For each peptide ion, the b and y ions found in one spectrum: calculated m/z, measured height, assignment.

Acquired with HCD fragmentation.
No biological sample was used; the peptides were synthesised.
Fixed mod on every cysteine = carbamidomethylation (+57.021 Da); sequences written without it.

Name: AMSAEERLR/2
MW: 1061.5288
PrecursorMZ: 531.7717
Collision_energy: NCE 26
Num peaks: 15
175.1190 100 y1
203.0849 65 b2
287.1770 67 y4^2
288.2030 9 y2
290.1169 12 b3
387.2169 11 y6^2
430.7329 76 y7^2
444.3041 66 y3
490.1966 13 b5
496.2531 35 y8^2
573.3467 38 y4
619.2392 12 b6
775.3403 29 b7
860.4584 51 y7
888.4244 65 b8

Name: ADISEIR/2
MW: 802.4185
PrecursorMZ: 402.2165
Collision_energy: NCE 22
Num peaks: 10
175.1190 3 y1
187.0713 24 b2
288.2030 12 y2
300.1554 5 b3
309.1845 20 y5^2
387.1874 2 b4
417.2456 18 y3
504.2776 100 y4
617.3617 61 y5
732.3887 16 y6

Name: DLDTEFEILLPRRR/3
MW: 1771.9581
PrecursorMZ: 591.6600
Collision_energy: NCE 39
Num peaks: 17
175.1190 100 y1
229.1183 57 b2
292.6906 3 y4^2
331.2201 4 y2
344.1452 15 b3
349.2326 7 y5^2
405.7747 7 y6^2
445.1929 4 b4
462.3167 20 y7^2
526.8380 17 y8^2
584.3740 4 y4
600.3722 43 y9^2
664.8935 20 y10^2
697.4580 1 y5
715.4174 33 y11^2
772.9308 40 y12^2
810.5421 1 y6

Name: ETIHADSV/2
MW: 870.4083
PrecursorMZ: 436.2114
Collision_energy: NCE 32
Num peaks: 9
118.0863 100 y1
205.1183 69 y2
231.0975 15 b2
481.2405 20 b4
528.2413 24 y5
552.2776 12 b5
641.3253 9 y6
667.3046 35 b6
754.3366 15 b7

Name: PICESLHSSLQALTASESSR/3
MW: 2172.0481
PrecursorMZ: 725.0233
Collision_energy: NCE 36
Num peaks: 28
175.1190 25 y1
211.1441 36 b2
262.1510 4 y2
349.1830 25 y3
371.1747 15 b3
419.1998 22 b7^2
462.7158 13 b8^2
500.2173 5 b4
506.2318 15 b9^2
562.7739 5 b10^2
565.2576 35 y5
587.2494 6 b5
626.8032 21 b11^2
636.2947 52 y6
662.3217 5 b12^2
700.3334 5 b6
737.3424 100 y7
837.3923 13 b7
850.4265 58 y8
921.4636 67 y9
1011.4564 5 b9
1049.5222 29 y10
1124.5405 12 b10
1162.6062 14 y11
1249.6383 14 y12
1252.5990 5 b11
1336.6703 28 y13
1473.7292 6 y14

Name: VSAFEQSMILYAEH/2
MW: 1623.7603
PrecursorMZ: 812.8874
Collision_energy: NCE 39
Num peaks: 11
156.0768 100 y1
187.1077 13 b2
258.1448 9 b3
285.1194 22 y2
356.1565 33 y3
519.2198 29 y4
632.3038 18 y5
745.3879 5 y6
876.4284 3 y7
963.4604 4 y8
1220.5616 1 y10

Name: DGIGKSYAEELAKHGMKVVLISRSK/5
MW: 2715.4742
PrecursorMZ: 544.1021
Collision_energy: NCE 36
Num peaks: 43
147.1128 17 y1
173.0557 30 b2
234.1448 4 y2
239.1426 3 y4^2
286.1397 17 b3
295.6847 11 y5^2
343.1612 6 b4
352.2267 17 y6^2
387.5776 3 y10^3
390.2459 7 y3
401.7609 21 y7^2
406.5848 2 y11^3
451.2951 11 y8^2
452.2711 17 y12^3
471.2562 7 b5
477.2780 76 y4
494.9694 5 y13^3
518.6484 14 y14^3
556.3431 23 y15^3
558.2882 14 b6
580.8629 3 y10^2
590.3621 100 y5
599.3574 23 y16^3
642.3715 20 y17^3
666.0506 22 y18^3
672.0190 5 b19^3
677.9030 38 y12^2
703.4461 77 y6
720.4050 10 y19^3
721.3515 11 b7
741.9505 8 y13^2
749.4157 31 y20^3
777.4691 16 y14^2
792.3887 9 b8
802.5145 42 y7
811.1212 4 y22^3
834.0111 6 y15^2
898.5324 6 y16^2
901.5829 12 y8
963.0536 5 y17^2
998.5722 4 y18^2
1050.4739 2 b10
1217.7399 2 y11

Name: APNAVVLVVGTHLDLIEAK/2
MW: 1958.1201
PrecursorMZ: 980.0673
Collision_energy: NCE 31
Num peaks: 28
147.1128 15 y1
169.0972 4 b2
218.1499 20 y2
283.1401 63 b3
347.1925 21 y3
354.1772 77 b4
453.2456 86 b5
460.2766 12 y4
552.3140 77 b6
573.3607 15 y5
665.3981 54 b7
688.3876 15 y6
693.8906 4 b14^2
750.4327 15 b15^2
753.9481 5 y14^2
764.4665 47 b8
801.4716 18 y7
863.5349 20 b9
920.5564 16 b10
938.5306 22 y8
1039.5782 21 y9
1096.5997 100 y10
1195.6681 98 y11
1294.7366 64 y12
1386.7739 6 b14
1407.8206 69 y13
1506.8890 57 y14
1605.9574 5 y15

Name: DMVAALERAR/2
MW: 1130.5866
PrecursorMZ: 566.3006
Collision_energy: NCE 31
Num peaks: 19
175.1190 17 y1
246.1561 5 y2
247.0747 32 b2
346.1431 17 b3
358.2141 3 y6^2
393.7327 10 y7^2
402.2572 11 y3
417.1802 8 b4
443.2669 15 y8^2
488.2173 6 b5
508.7871 100 y9^2
531.2997 4 y4
601.3014 2 b6
644.3839 5 y5
715.4210 10 y6
786.4581 15 y7
885.5265 5 y8
886.4451 4 b8
957.4822 7 b9

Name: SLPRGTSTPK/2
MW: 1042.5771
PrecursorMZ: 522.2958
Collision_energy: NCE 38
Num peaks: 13
147.1128 29 y1
201.1234 9 b2
244.1656 100 y2
345.2133 3 y3
400.7167 2 b8^2
422.2378 14 y8^2
454.2773 6 b4
590.3144 3 y6
612.3464 4 b6
699.3784 14 b7
746.4155 2 y7
800.4261 83 b8
843.4683 32 y8

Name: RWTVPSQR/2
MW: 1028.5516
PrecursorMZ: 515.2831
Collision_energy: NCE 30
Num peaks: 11
175.1190 89 y1
303.1775 3 y2
343.1877 4 b2
444.2354 14 b3
487.2623 36 y4
543.3038 100 b4
586.3307 13 y5
687.3784 45 y6
727.3886 23 b6
855.4471 41 b7
873.4577 94 y7